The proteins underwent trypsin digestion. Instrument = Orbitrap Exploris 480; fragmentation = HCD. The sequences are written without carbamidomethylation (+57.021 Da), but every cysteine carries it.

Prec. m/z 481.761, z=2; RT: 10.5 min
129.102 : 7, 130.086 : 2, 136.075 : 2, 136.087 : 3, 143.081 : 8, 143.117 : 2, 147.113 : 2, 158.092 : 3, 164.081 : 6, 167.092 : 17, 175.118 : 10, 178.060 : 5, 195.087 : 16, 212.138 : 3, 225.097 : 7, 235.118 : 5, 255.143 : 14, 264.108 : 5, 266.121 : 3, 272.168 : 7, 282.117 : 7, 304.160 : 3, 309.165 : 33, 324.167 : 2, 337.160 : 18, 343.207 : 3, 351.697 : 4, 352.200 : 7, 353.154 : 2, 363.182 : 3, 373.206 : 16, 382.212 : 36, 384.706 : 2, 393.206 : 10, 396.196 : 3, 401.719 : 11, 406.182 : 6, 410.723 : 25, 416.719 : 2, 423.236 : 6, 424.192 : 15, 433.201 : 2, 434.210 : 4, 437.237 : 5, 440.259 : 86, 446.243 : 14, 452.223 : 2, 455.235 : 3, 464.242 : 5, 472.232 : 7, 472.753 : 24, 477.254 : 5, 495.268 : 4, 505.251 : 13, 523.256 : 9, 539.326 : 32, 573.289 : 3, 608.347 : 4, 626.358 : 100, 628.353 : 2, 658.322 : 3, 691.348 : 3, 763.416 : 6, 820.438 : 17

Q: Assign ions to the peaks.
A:
175.118,y1
272.168,y2
343.207,y3
440.259,y4
539.326,y5
626.358,y6
763.416,y7
382.212,y7++
820.438,y8
410.723,y8++
446.243,y9++
143.081,b2
337.160,b4
424.192,b5
523.256,b6
691.348,b8
158.092,y1-NH3
255.143,y2-NH3
423.236,y4-NH3
608.347,y6-H2O
373.206,y7-H2O++
401.719,y8-H2O++
437.237,y9-H2O++
406.182,b5-H2O
505.251,b6-H2O
309.165,a4
396.196,a5
495.268,a6
472.753,p-H2O++
167.092,internal GH-CO
195.087,internal GH
225.097,internal HS
264.108,internal GHS-H2O
266.121,internal AGH
282.117,internal GHS
324.167,internal HSV
353.154,internal AGHS

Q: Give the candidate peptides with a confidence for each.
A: AAGHSVPAPR (99%)

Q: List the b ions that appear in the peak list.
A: b2, b4, b5, b6 and b8.

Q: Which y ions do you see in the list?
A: y1, y2, y3, y4, y5, y6, y7, y8 and y9.

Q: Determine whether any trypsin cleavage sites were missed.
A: There are none.